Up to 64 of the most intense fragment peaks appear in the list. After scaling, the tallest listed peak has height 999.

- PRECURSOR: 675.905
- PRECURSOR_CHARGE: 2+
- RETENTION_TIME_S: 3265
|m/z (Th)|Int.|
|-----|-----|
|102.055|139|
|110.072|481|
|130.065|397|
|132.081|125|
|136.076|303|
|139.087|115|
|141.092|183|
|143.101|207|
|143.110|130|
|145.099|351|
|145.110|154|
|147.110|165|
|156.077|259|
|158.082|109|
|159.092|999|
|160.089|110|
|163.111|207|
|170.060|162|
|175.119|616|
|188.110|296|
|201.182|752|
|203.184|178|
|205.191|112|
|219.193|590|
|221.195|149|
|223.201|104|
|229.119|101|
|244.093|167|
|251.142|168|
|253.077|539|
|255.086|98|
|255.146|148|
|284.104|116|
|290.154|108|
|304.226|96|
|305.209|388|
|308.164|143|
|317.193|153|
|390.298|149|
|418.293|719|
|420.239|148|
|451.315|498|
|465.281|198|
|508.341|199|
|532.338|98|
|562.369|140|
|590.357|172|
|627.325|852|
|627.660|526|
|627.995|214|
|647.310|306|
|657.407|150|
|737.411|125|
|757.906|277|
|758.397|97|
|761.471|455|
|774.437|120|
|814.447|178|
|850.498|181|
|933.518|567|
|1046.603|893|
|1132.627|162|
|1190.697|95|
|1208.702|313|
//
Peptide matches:
- [+304.2054]-LGDFLINVR, probability 0.98
Elemental formula: C55[13C]7H103N16[15N]O16
Calculated monoisotopic mass: 1349.7974 Da
Backbone bonds with an ion: 5 of 8
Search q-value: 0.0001
Peak assignments:
175.119 y1 +R
761.471 y6
933.518 y8 +GD
418.293 b1 +[+304.2054]-L
590.357 b3 +GD
737.411 b4 +F
850.498 b5 +L
390.298 a1

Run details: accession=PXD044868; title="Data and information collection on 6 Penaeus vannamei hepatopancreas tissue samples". Sample source (organism): Penaeus vannamei. Sample conditions: material: hepatopancreas; treatment: white spot syndrome virus infection; time: 12 h post infection. Peptides were produced with trypsin as the protease. The measurements were made on Q Exactive HF.